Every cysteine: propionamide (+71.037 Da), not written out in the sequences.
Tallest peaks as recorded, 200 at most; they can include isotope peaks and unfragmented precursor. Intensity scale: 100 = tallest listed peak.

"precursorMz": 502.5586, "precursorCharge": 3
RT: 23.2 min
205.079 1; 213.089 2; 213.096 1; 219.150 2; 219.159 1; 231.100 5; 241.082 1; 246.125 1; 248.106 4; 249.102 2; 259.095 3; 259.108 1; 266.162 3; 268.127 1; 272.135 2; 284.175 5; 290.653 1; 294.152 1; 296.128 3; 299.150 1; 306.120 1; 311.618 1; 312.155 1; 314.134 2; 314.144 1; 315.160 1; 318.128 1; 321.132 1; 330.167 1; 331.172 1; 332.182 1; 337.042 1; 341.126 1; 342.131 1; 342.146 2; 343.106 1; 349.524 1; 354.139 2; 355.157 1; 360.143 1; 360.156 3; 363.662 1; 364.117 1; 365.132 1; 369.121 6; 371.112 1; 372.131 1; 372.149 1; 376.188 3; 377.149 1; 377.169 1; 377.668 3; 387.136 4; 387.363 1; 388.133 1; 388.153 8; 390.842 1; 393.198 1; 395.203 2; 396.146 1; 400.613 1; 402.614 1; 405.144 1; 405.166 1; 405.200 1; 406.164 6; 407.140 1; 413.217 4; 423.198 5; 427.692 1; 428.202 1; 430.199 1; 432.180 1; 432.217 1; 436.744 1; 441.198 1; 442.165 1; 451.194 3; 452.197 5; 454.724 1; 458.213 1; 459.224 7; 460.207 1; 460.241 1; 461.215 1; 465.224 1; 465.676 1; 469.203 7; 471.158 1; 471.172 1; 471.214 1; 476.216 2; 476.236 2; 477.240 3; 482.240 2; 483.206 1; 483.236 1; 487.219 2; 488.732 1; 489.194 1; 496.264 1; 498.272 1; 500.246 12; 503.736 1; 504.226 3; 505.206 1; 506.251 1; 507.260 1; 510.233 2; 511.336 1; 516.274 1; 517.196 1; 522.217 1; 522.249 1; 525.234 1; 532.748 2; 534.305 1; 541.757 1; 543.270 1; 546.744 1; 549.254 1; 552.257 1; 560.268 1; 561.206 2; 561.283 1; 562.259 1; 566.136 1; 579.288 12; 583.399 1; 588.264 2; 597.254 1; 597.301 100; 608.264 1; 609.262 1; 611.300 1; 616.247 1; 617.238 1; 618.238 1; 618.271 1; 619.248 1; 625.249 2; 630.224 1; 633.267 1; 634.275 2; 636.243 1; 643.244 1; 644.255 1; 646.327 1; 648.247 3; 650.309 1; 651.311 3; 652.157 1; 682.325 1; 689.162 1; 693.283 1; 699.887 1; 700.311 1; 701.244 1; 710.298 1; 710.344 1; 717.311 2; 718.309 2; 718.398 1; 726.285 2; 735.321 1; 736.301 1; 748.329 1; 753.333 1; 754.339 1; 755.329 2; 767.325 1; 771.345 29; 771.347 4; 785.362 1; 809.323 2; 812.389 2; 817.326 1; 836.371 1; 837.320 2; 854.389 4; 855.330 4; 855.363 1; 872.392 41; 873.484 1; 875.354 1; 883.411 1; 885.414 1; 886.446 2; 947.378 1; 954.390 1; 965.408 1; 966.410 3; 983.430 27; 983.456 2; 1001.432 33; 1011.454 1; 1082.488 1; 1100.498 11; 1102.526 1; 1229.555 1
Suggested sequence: EEFVETCPSEHK (prob. 99%)
Elemental formula: C64H96N16O24S; Matched intensity: 62%; Source protein: Microtubule-associated protein 2 (MAP2, P11137); Location: 1267-1278; Taxon: Homo sapiens; Precursor neutral mass: 1504.654 Da; Residues whose order the peaks leave open: H11-K12
Annotation:
* 597.30 = y5
* 872.39 = y7
* 1001.43 = y8
* 771.35 = y6
* 983.43 = y8-H2O
* 579.29 = y5-H2O
* 500.25 = y4
* 1100.50 = y9
* 388.15 = b3-H2O
* 406.16 = b3
* 284.18 = y2
* 231.10 = a2
* 413.22 = y3
* 387.14 = internal-ETC-H2O
* 854.39 = y7-H2O
* 377.67 = y6-NH3++
* 376.19 = internal-EFV
* 451.19 = internal-PSEH
* 259.10 = b2
* 266.16 = y2-H2O
* 395.20 = y3-H2O
* 482.24 = y4-H2O
* 487.22 = b4-H2O
* 717.31 = b6-H2O
* 634.28 = b5
* 718.31 = b6-H2O isotope
* 314.13 = internal-PSE
* 541.76 = y9-H2O++
* 1229.56 = y10-H2O
* 330.17 = internal-VET
* 405.14 = internal-ETC
* 735.32 = b6
* 753.33 = y6-H2O
* 241.08 = b2-H2O
* 299.15 = y5++
* 312.16 = internal-VET-H2O
* 377.17 = y6-H2O++
* 427.69 = y7-H2O++
* 1082.49 = y9-H2O
* 855.36 = y7-NH3

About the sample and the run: Origin (species): Homo sapiens. Conditions of this sample: material: cerebral cortex; clinical group: chronic traumatic encephalopathy; extract: sarkosyl-insoluble fraction. Protein digestion was performed with trypsin. Tandem mass spectra were obtained on timsTOF Pro.